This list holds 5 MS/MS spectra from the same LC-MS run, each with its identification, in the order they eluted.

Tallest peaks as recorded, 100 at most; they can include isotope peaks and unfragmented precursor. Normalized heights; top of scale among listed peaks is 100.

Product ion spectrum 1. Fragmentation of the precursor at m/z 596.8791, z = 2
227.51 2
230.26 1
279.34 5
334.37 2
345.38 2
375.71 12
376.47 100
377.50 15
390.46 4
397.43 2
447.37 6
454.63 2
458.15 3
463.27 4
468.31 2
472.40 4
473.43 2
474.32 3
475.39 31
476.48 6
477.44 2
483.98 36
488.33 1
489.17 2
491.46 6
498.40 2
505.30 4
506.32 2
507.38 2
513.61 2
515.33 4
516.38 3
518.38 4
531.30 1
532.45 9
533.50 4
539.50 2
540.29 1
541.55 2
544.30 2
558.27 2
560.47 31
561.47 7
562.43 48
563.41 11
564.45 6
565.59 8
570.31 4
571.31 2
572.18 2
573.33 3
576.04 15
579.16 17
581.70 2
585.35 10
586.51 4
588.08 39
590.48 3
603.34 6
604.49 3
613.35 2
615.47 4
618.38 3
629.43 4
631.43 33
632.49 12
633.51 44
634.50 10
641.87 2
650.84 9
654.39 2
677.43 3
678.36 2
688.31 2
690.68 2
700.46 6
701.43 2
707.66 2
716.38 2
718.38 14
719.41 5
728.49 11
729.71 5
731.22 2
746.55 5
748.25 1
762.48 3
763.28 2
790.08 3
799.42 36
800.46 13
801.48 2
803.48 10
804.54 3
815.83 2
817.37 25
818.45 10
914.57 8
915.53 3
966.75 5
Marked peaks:
m/z 376.47: y1
m/z 475.39: y2
m/z 562.43: y3
m/z 633.51: y4
m/z 746.55: y5
m/z 803.48: y6
m/z 966.75: y7
m/z 483.98: y7++
m/z 447.37: b4
m/z 560.47: b5
m/z 631.43: b6
m/z 718.38: b7
m/z 817.37: b8
m/z 615.47: y4-H2O
m/z 728.49: y5-H2O
m/z 700.46: b7-H2O
m/z 799.42: b8-H2O
m/z 588.08: p-H2O++
m/z 377.50: y1 M+1
m/z 476.48: y2 M+1
m/z 561.47: b5 M+1
m/z 563.41: y3 M+1
m/z 632.49: b6 M+1
m/z 634.50: y4 M+1
m/z 701.43: b7-H2O M+1
m/z 719.41: b7 M+1
m/z 800.46: b8-H2O M+1
m/z 804.54: y6 M+1
m/z 818.45: b8 M+1
Best hit: LLYGLASVK(+229.16), 99%

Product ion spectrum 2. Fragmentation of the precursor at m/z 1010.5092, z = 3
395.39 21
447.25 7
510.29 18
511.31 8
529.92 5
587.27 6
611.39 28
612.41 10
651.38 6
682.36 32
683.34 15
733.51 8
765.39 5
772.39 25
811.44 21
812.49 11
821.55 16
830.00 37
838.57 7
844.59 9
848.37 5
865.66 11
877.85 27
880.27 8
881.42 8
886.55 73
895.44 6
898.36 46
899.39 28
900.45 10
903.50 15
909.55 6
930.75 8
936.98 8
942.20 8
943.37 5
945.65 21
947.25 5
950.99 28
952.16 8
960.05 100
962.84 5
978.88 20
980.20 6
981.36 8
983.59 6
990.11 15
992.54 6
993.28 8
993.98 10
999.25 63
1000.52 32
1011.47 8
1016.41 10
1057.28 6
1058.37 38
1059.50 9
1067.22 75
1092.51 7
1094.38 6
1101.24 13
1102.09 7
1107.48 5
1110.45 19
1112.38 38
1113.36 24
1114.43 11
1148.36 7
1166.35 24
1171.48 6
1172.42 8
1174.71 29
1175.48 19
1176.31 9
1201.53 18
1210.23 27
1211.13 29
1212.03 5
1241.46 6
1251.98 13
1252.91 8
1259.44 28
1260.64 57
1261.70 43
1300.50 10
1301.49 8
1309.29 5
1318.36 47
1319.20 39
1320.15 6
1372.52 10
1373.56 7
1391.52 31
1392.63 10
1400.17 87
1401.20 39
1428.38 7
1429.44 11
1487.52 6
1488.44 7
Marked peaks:
m/z 510.29: y4
m/z 611.39: y5
m/z 682.36: y6
m/z 811.44: y7
m/z 898.36: y8
m/z 999.25: y9
m/z 1112.38: y10
m/z 1259.44: y11
m/z 1372.52: y12
m/z 1487.52: y13
m/z 865.66: y15++
m/z 1107.48: y19++
m/z 1172.42: y20++
m/z 1058.37: b7
m/z 529.92: b7++
m/z 1171.48: b8
m/z 1300.50: b9
m/z 1016.41: b15++
m/z 1110.45: b17++
m/z 1174.71: b18++
m/z 1210.23: b19++
m/z 1260.64: b20++
m/z 1318.36: b21++
m/z 1400.17: b22++
m/z 880.27: y8-H2O
m/z 981.36: y9-H2O
m/z 1094.38: y10-H2O
m/z 1241.46: y11-H2O
m/z 511.31: y4 M+1
m/z 612.41: y5 M+1
m/z 683.34: y6 M+1
m/z 812.49: y7 M+1
m/z 899.39: y8 M+1
m/z 1059.50: b7 M+1
m/z 1113.36: y10 M+1
m/z 1301.49: b9 M+1
m/z 1373.56: y12 M+1
m/z 1488.44: y13 M+1
Best hit: K(+229.16)LSEEEILENQDLFLTSEATDYGR, 99%

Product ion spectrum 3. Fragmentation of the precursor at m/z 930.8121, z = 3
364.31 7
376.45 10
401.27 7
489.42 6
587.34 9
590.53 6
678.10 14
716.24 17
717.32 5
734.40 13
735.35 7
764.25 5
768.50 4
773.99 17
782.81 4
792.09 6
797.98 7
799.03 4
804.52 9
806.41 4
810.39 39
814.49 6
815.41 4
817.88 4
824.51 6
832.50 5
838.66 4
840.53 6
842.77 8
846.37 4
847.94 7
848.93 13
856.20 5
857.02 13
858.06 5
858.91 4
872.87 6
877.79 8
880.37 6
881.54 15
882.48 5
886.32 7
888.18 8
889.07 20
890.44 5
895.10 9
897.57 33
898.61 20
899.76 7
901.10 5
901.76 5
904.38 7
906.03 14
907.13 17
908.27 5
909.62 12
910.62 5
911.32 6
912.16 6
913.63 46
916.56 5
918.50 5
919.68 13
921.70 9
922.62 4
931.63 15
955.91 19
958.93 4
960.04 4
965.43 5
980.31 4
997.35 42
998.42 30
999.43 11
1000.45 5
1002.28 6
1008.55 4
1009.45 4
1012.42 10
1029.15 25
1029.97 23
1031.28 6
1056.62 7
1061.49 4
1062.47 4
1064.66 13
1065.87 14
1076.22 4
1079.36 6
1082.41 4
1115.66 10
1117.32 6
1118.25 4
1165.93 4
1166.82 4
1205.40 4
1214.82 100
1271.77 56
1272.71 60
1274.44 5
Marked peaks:
m/z 997.35: y8
m/z 678.10: y9++
m/z 906.03: y13++
m/z 955.91: y14++
m/z 1029.15: y15++
m/z 1064.66: y16++
m/z 1271.77: y20++
m/z 734.40: b7
m/z 881.54: b8
m/z 897.57: b14++
m/z 716.24: b7-H2O
m/z 717.32: b7-H2O M+1
m/z 735.35: b7 M+1
m/z 998.42: y8 M+1
Best hit: TFDPTTAFVVEDLK(+229.16)PNTEYAFR, 99%

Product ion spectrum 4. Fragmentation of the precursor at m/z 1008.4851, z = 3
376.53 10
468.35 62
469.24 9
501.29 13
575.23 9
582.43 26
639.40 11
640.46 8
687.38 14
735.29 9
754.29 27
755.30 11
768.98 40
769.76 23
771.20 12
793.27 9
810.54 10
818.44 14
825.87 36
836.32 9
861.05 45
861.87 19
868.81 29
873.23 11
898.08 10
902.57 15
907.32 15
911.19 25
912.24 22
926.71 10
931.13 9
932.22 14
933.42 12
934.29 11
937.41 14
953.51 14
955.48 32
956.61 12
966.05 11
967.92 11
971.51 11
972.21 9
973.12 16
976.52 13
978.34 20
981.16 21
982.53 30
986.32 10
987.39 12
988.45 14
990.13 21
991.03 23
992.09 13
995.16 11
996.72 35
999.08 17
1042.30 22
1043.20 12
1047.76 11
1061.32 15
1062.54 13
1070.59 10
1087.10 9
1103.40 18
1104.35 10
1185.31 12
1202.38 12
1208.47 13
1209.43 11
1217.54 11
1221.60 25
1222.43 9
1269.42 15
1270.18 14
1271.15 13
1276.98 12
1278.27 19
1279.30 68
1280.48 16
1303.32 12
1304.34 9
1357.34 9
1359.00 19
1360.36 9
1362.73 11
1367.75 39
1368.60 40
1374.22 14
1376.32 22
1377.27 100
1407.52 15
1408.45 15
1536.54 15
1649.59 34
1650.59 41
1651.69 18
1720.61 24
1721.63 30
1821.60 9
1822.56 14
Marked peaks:
m/z 468.35: y4
m/z 582.43: y5
m/z 639.40: y6
m/z 754.29: y7
m/z 955.48: y9
m/z 1042.30: y10
m/z 1202.38: y11
m/z 1303.32: y12
m/z 1103.40: y20++
m/z 501.29: b3
m/z 687.38: b5
m/z 818.44: b6
m/z 1061.32: b8
m/z 1208.47: b9
m/z 1279.30: b10
m/z 1407.52: b11
m/z 1536.54: b12
m/z 768.98: b12++
m/z 1649.59: b13
m/z 825.87: b13++
m/z 1720.61: b14
m/z 861.05: b14++
m/z 1221.60: b21++
m/z 937.41: y9-H2O
m/z 902.57: b15-H2O++
m/z 1367.75: b24-H2O++
m/z 469.24: y4 M+1
m/z 755.30: y7 M+1
m/z 956.61: y9 M+1
m/z 1043.20: y10 M+1
m/z 1209.43: b9 M+1
m/z 1280.48: b10 M+1
m/z 1304.34: y12 M+1
m/z 1408.45: b11 M+1
m/z 1650.59: b13 M+1
m/z 1721.63: b14 M+1
Best hit: (+229.16)-GTLSVMDQFAQEIATC(+57.02)SSNN(+0.98)GNPVPR, 90%; else (+229.16)-GTLSVMDQFAQEIATC(+57.02)SSN(+0.98)NGNPVPR, 5%
The doubt is over which residue is modified.

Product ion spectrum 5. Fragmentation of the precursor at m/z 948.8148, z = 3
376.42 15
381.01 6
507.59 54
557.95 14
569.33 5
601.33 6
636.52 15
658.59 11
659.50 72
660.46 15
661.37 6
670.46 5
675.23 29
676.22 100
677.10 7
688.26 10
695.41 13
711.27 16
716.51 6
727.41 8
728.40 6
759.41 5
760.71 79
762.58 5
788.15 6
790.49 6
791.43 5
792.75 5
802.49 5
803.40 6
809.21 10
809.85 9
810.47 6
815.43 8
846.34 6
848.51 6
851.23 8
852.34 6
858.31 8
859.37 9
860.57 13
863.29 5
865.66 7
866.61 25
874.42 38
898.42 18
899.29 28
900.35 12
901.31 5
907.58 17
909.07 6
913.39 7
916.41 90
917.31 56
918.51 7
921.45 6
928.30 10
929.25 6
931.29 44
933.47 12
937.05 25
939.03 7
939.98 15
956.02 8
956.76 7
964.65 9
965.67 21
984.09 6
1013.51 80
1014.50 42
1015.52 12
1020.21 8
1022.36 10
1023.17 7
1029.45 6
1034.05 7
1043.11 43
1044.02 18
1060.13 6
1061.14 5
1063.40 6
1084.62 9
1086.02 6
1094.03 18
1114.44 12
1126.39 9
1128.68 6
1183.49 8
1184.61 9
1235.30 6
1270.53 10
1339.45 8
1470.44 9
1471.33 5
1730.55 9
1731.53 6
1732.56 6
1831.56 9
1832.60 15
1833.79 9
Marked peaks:
m/z 376.42: y1
m/z 659.50: y3
m/z 760.71: y4
m/z 381.01: y4++
m/z 557.95: y8++
m/z 688.26: y10++
m/z 1029.45: y17++
m/z 1126.39: b10
m/z 809.85: b14++
m/z 1043.11: b19++
m/z 1235.30: b22++
m/z 1020.21: y17-H2O++
m/z 898.42: b8-H2O
m/z 1034.05: b19-H2O++
m/z 1084.62: b20-H2O++
m/z 507.59: y7++ or b9++
m/z 907.58: b16-H2O++ or y14-H2O++
m/z 1013.51: b9 or y7
m/z 660.46: y3 M+1
Best hit: M(+15.99)FYDNTGAPINVMFLTPGVTPWK(+229.16), 85%; else MFYDNTGAPINVM(+15.99)FLTPGVTPWK(+229.16), 5%
The doubt is over which residue is modified.

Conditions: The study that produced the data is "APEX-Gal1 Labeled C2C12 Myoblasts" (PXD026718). The sample was obtained from Mus musculus. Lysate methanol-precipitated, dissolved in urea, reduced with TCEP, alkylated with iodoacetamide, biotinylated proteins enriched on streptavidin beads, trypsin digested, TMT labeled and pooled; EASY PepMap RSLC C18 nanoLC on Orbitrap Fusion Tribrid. Recorded for this sample: strain: C2C12; material: myoblast cells; treatment: APEX-galectin-1 proximity labeling; extract: streptavidin enrichment of biotinylated proteins. The protease here was trypsin. Acquired on Orbitrap Fusion with CID. Fragment m/z values are accurate only to about 0.5.